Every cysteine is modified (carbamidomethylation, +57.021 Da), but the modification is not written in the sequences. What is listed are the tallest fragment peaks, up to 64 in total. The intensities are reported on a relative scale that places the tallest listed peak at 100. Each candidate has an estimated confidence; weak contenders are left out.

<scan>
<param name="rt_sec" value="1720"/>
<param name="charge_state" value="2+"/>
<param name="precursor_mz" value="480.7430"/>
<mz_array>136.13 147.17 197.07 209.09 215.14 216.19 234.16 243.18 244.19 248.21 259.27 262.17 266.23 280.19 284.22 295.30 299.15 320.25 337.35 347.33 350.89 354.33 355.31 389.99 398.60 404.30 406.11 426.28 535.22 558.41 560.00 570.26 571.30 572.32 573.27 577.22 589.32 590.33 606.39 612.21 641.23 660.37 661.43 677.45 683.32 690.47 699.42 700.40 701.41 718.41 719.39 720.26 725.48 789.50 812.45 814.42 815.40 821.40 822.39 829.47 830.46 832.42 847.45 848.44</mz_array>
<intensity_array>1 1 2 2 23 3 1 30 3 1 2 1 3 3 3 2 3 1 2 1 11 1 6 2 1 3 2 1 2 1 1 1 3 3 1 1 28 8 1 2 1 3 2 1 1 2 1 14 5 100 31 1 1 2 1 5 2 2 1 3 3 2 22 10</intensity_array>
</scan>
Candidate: IEEYAAHK
Probability: 99%
Precursor error: +0.2 ppm
Backbone bonds with an ion: 6 of 7
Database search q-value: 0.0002
Protein match: DNA 3'-5' helicase (B9G79_02755, A0A1Z3N512)
Protein positions: 433-440
Taxon: Bdellovibrio bacteriovorus
Observed mass: 959.471 Da
Fragment assignments: 284.22: y(2) | 355.31: y(3) | 589.32: y(5) | 718.41: y(6) | 847.45: y(7) | 243.18: b(2) | 814.42: b(7) | 266.23: y(2)-H2O | 337.35: y(3)-H2O | 571.30: y(5)-H2O | 700.40: y(6)-H2O | 350.89: y(6)-H2O++ | 829.47: y(7)-H2O | 660.37: b(6)-NH3 | 215.14: a(2) | 590.33: y(5) isotope | 661.43: b(6)-NH3 isotope | 719.39: y(6) isotope | 815.40: b(7) isotope | 848.44: y(7) isotope

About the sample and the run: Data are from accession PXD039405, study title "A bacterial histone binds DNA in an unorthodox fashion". Sample details: organism: Bdellovibrio bacteriovorus; material: cells; extract: sucrose gradient top fraction (soluble cytosolic proteins); method: LTQ Orbitrap Velos, CID, 120 min stepped gradient. The protease here was trypsin. Which fragmentation method? CID. Fragments were measured at unit resolution, so match them within 0.5 m/z.